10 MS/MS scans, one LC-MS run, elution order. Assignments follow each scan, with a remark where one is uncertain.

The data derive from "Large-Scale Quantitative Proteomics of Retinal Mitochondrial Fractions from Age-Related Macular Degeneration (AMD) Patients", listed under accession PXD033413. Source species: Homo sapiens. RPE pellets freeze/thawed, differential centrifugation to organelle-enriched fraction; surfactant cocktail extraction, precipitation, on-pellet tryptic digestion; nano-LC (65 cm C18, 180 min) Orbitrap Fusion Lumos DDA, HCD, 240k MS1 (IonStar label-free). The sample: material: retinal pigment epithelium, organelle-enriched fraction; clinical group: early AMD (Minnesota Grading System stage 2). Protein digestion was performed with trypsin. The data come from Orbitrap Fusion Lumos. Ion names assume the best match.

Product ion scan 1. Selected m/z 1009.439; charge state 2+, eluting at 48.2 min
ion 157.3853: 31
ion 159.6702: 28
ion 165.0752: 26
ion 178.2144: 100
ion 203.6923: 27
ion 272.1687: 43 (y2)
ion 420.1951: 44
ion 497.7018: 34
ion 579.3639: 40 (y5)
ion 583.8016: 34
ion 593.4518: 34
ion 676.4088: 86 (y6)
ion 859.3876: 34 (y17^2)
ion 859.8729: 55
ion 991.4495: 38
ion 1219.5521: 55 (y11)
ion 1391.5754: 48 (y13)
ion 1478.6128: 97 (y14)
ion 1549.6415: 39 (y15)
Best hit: GDQPAASGDSDDD[Dehydrated]EPPPLPR
Reliability: 10%
Also possible: GDQPAASGDSD[Dehydrated]DDEPPPLPR - 10%; GDQPAASGDSDD[Dehydrated]DEPPPLPR - 10%
Same sequence; the site is what is uncertain.
Neutral mass: 2016.863 Da

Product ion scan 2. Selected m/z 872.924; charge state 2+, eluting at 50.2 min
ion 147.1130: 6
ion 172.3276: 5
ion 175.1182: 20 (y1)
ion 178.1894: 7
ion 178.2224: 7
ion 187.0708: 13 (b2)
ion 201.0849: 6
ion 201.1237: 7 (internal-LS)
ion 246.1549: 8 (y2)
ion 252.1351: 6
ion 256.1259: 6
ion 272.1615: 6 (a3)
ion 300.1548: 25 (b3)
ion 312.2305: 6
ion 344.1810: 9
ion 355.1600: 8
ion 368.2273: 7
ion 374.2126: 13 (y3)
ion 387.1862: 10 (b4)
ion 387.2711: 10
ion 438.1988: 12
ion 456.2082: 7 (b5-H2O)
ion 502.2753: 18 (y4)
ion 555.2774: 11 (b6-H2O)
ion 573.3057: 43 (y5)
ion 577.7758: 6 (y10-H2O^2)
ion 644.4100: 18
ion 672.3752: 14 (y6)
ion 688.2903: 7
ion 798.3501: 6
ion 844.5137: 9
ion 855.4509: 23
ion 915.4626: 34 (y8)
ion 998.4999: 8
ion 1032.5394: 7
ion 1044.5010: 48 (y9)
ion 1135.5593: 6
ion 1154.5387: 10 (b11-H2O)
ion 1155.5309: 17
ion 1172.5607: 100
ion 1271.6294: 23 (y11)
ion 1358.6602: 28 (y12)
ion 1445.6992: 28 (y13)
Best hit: DALSSVQES[Formyl]QVAQQAR
Reliability: 90%
Mods: formylation on S9
Chemical formula: C70H117N23O29
Source protein: Apolipoprotein C-III (APOC3, P02656)
Position in protein: 45-60
Neutral mass: 1743.833 Da
Order taken from the database: D1-A2, V6-Q7, S9-Q10

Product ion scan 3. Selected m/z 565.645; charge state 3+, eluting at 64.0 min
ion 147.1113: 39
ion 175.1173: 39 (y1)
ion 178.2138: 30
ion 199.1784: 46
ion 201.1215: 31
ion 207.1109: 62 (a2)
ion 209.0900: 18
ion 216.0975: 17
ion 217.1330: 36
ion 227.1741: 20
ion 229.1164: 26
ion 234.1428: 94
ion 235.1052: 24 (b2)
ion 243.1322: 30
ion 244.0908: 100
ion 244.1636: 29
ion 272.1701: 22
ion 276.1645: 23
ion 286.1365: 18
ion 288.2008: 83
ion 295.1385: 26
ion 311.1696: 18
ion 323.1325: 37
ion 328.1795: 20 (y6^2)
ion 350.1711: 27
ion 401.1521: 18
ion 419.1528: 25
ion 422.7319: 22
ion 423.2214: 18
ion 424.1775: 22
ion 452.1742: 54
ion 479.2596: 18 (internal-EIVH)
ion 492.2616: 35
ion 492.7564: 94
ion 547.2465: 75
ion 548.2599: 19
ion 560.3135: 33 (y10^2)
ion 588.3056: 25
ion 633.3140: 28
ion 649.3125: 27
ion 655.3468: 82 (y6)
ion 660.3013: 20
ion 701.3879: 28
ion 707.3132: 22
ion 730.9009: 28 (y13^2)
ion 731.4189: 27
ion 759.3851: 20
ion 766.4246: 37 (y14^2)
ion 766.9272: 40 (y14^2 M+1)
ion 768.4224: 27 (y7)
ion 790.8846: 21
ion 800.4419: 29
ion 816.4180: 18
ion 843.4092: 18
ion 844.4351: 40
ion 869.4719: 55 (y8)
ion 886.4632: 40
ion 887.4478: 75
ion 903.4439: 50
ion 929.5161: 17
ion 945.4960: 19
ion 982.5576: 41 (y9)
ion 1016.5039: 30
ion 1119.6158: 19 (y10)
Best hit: YAEIVHLTLPD[Dehydrated]GTKR
Reliability: 60%
Also possible: YAEIVHLTLPDGT[Dehydrated]KR - 25%
Same sequence; the site is what is uncertain.
Source protein: V-type proton ATPase subunit B, brain isoform (ATP6V1B2, P21281)
Position in protein: 68-82
Neutral mass: 1693.913 Da

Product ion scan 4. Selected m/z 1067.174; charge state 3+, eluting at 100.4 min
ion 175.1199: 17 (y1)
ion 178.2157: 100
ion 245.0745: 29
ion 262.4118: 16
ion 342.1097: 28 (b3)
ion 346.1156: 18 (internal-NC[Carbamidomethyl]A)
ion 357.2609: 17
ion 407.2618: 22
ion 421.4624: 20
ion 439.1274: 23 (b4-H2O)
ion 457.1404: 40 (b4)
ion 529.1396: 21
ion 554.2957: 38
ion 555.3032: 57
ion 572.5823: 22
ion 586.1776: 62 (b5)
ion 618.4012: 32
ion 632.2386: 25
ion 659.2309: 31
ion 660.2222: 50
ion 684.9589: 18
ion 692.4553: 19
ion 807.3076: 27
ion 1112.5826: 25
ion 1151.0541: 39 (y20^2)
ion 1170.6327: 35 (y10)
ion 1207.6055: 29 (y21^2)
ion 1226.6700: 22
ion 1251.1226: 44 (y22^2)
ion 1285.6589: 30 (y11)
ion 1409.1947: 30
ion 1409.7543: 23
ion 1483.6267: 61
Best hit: C[Pyro-carbamidomethyl]PTDELSLTNC[Carbamidomethyl]AVVNEKDFQSGQHVIVR
Reliability: 40%
Neutral mass: 3198.500 Da

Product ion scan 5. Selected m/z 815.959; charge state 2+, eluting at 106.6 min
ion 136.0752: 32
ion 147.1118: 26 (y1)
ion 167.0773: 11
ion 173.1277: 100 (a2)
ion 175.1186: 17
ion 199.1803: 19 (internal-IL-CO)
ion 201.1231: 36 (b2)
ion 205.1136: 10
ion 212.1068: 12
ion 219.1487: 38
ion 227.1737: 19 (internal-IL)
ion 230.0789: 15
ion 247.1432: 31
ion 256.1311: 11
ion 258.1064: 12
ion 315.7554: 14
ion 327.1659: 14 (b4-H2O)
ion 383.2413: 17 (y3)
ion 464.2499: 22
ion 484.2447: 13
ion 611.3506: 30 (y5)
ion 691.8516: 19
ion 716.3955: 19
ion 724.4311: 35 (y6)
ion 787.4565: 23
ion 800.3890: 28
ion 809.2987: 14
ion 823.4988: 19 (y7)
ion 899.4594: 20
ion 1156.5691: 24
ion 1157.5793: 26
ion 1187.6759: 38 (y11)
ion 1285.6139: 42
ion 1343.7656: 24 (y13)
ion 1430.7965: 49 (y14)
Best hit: TVSGVN[Ammonia-loss]GPLVILDHVK
Reliability: 70%
Neutral mass: 1629.903 Da

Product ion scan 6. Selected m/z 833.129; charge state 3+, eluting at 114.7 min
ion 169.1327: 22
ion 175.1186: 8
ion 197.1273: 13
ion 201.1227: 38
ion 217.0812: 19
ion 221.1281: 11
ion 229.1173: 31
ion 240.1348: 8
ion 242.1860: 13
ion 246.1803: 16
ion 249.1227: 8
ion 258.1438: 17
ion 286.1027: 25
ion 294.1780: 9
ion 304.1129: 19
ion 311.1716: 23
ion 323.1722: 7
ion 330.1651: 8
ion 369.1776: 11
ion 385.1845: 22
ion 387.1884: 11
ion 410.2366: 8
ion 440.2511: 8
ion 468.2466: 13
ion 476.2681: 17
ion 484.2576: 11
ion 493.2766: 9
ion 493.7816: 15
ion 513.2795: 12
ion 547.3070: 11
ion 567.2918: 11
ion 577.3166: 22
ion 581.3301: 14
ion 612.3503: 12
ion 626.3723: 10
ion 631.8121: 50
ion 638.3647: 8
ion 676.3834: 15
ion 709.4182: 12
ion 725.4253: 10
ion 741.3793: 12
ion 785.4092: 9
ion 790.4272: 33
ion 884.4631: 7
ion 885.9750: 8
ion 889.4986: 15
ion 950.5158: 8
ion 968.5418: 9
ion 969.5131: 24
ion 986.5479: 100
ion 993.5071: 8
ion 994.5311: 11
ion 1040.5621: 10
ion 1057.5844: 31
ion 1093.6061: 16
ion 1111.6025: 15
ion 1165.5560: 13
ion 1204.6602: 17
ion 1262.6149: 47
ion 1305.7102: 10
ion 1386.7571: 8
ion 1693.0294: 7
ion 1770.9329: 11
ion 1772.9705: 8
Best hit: none found
Neutral mass: 2496.365 Da

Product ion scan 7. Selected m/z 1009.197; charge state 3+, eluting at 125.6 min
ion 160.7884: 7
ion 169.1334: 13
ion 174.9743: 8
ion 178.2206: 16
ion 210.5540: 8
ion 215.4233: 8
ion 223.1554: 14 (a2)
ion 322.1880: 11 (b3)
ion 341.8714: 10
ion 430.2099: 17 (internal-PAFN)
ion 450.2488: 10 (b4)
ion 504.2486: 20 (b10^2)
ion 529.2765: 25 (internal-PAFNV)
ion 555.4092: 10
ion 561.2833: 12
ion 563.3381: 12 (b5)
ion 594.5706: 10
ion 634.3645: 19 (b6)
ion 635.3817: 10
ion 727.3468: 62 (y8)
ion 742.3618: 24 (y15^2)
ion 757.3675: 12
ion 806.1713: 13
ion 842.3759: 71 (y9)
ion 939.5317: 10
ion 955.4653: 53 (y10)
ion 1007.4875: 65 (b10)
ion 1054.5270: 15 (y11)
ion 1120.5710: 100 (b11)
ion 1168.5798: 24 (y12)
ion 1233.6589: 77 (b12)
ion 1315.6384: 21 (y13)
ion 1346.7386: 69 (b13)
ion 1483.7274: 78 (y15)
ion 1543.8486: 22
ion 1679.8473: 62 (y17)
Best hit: HIAQLAGNSDLILPVPAFNVIN[Deamidated]GGSHAGNK
Reliability: 98%
Mods: deamidation on N22
Chemical formula: C134H213N39O41
Source protein: Gamma-enolase (ENO2, P09104)
Position in protein: 133-162
Neutral mass: 3024.569 Da
Order taken from the database: H1-A3, G7-D10, P14-V15, P16-A17, G23-K30

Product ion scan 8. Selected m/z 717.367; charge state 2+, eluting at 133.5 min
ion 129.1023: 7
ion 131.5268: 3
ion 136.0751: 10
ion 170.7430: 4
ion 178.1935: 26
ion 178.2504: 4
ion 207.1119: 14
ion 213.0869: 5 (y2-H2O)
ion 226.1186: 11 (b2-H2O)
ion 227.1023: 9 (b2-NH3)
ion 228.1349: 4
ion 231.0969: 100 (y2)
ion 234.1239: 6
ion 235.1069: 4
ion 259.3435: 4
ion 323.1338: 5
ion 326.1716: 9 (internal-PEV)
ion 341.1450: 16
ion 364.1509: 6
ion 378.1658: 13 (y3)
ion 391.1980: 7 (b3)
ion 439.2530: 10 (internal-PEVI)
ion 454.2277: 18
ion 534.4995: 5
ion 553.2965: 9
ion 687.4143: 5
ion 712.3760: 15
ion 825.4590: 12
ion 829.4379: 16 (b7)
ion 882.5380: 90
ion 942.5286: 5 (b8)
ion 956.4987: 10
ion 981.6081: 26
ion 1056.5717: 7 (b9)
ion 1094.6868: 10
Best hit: DKFPEVIINFPD
Reliability: 90%
Mods: none
Chemical formula: C68H100N14O20
Source protein: Vigilin (HDLBP, Q00341)
Position in protein: 535-546
Neutral mass: 1432.719 Da
Termini: one end was not made by the enzyme
Order taken from the database: D1-F3, P4-I7, P11-D12

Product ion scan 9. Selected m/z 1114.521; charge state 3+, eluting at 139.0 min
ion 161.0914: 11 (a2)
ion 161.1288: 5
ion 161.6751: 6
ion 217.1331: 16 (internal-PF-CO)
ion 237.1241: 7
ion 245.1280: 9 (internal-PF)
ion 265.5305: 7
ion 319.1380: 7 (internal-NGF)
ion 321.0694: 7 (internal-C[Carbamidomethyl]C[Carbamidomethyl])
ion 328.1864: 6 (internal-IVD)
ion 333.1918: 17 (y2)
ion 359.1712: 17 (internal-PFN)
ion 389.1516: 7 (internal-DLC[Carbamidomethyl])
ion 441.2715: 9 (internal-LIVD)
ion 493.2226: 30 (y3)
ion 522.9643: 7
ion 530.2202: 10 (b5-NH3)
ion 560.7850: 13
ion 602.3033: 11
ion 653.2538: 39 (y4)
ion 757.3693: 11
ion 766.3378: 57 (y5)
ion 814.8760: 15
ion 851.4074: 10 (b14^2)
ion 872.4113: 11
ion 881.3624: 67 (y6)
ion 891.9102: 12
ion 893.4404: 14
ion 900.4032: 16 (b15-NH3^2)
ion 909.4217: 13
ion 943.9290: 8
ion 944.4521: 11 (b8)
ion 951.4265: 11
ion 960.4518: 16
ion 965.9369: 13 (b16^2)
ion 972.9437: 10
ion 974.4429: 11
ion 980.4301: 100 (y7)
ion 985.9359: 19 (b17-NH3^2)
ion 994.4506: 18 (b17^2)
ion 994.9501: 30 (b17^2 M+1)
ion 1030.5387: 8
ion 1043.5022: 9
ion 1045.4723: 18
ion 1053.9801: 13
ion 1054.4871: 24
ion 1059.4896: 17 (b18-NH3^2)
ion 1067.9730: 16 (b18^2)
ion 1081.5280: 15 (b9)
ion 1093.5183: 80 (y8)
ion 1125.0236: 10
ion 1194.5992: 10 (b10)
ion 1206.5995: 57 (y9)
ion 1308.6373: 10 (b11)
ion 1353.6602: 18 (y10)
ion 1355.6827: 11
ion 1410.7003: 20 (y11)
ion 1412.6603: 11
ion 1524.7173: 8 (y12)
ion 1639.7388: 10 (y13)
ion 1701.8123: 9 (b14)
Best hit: TSPFNLFHHINTYEDNGFLIVDLC[Carbamidomethyl]C[Carbamidomethyl]WK via the M+1 peak
Reliability: 99%
Mods: carbamidomethylation on C24 and carbamidomethylation on C25
Chemical formula: C153H218N38O43S2
Source protein: Retinoid isomerohydrolase (RPE65, Q16518)
Position in protein: 306-332
Neutral mass: 3340.541 Da (M+1 peak)
Order taken from the database: T1-H8, T12-E14, W26-K27

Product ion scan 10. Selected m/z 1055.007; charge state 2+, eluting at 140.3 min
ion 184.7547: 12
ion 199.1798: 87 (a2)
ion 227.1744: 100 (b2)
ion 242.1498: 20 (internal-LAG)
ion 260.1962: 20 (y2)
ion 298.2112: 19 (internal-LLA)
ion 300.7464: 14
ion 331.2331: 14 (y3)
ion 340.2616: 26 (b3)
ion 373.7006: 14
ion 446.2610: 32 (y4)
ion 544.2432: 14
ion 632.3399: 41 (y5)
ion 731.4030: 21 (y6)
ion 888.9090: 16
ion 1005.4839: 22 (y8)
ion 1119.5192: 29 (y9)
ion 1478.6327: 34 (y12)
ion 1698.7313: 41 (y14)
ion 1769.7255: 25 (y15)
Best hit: LLLAGYD[Dehydrated]DFNC[Carbamidomethyl]NVWDALK
Reliability: 45%
Also possible: LLLAGYDD[Dehydrated]FNC[Carbamidomethyl]NVWDALK - 40%
Same sequence; the site is what is uncertain.
Source protein: Guanine nucleotide-binding protein G(I)/G(S)/G(T) subunit beta-1 (GNB1, P62873)
Position in protein: 284-301
Neutral mass: 2107.999 Da